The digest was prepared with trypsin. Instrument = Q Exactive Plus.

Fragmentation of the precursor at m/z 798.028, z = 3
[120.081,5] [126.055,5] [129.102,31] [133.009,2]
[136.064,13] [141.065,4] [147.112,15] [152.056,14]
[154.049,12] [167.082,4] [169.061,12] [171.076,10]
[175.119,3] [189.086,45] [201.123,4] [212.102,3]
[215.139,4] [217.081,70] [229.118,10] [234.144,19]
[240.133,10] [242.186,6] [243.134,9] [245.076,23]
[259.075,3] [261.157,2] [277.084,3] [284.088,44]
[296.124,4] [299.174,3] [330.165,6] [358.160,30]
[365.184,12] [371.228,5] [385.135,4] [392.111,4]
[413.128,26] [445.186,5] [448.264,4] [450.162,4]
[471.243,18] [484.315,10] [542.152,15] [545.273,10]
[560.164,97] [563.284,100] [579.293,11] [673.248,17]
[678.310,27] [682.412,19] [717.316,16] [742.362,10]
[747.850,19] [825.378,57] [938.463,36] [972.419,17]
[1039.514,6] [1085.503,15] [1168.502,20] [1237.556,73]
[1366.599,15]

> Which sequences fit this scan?
SEIDELIKEPS[Phospho]VDDYMGMIK 0.99

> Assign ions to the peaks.
147.112: y1 | 448.264: y4 | 579.293: y5 | 742.362: y6 | 972.419: y8 | 217.081: b2 | 330.165: b3 | 445.186: b4 | 129.102: y1-H2O | 242.186: y2-H2O | 1237.556: y11-H3PO4 | 1366.599: y12-H3PO4 | 747.850: y13-H3PO4 2+ | 1039.514: b9-H2O | 189.086: a2 | 358.160: internal EID | 371.228: internal IKE | 471.243: internal IDEL | 484.315: internal ELIK